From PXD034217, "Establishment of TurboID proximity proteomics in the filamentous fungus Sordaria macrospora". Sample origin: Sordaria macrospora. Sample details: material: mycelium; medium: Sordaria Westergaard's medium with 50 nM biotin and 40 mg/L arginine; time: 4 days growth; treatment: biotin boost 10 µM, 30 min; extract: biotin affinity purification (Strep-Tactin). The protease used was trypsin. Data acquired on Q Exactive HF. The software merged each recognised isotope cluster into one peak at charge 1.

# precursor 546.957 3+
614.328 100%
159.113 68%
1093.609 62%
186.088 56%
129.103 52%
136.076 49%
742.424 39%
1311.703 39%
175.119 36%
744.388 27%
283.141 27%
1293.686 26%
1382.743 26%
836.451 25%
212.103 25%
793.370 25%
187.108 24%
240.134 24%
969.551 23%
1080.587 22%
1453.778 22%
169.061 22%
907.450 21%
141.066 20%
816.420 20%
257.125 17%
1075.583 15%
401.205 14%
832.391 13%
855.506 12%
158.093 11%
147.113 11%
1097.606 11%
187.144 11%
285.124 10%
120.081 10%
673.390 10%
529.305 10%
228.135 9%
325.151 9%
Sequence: ANAAS[+27.9949]VQNIKPQVDR (probable, 85%)
Chemical formula: C68H115N23O24
Monoisotopic mass: 1637.8485 Da
Share of listed intensity explained: 45%
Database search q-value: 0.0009
From protein: Adenosylhomocysteinase (SMACR_03032, A0A8S8ZTV9)
Location: 316-330
Protein's organism: Sordaria macrospora
Fragment assignments: {"158.093": "a2", "169.061": "b2-NH3", "175.119": "y1", "186.088": "b2", "228.135": "VQ internal", "257.125": "b3", "614.328": "y5", "742.424": "y6", "855.506": "y7", "969.551": "y8", "1080.587": "y9-NH3", "1097.606": "y9", "1293.686": "y11-H2O", "1311.703": "y11", "1382.743": "y12", "1453.778": "y13"}